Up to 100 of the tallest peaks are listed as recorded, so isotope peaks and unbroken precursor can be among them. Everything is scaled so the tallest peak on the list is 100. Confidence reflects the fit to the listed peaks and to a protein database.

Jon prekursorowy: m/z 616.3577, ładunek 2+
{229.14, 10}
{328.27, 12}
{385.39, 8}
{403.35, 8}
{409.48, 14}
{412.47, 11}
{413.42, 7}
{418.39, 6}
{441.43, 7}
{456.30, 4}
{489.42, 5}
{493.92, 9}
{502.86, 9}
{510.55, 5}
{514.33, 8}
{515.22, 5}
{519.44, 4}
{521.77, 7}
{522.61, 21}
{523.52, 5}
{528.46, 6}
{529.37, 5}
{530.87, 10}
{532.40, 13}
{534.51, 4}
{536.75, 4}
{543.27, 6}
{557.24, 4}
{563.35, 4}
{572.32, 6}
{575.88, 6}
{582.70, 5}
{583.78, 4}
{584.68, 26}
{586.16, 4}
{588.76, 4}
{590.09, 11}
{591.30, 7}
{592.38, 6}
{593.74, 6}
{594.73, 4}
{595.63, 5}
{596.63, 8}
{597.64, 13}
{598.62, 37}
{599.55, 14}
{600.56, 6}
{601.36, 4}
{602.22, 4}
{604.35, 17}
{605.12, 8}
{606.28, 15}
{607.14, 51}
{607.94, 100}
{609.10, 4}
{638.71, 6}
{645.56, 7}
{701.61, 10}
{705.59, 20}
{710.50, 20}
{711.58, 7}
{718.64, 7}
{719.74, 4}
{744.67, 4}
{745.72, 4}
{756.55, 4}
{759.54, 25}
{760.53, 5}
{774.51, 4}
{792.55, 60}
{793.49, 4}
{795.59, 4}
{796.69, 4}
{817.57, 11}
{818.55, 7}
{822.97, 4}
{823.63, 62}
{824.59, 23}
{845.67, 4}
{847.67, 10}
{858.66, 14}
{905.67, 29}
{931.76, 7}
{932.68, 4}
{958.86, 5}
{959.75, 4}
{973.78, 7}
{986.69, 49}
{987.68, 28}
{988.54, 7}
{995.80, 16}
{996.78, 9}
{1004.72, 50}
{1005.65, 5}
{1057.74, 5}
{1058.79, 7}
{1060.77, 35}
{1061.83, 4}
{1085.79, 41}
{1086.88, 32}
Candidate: RVEEPVLYVK (90%)
Modifications: none; Mass error: +2.9 ppm; Bond coverage: 6 of 9; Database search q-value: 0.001; Precursor neutral mass: 1230.701 Da
Peak labels:
b7	823.63
prec-H2O²⁺	607.14
b8	986.69
b9	1085.79
b9 13C	1086.88
b8 13C	987.68
b7 13C	824.59
y4	522.61
b6	710.50
y3	409.48
b7²⁺	412.47
y6-NH3	701.61
y7	847.67
b8²⁺	493.92
b4	514.33
b3	385.39
y6	718.64
b6 13C	711.58
y4 13C	523.52
a7	795.59
y6 13C	719.74

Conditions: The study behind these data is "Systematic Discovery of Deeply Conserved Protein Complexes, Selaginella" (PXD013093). The sample was taken from Selaginella moellendorffii. Recorded for this sample: run type: fraction series; material: green tissue; extract: native protein extract, size exclusion chromatography; fraction: SEC fraction 04. Cleavage enzyme: trypsin. Source instrument: Orbitrap Fusion Lumos. Fragment tolerance: 0.5 m/z.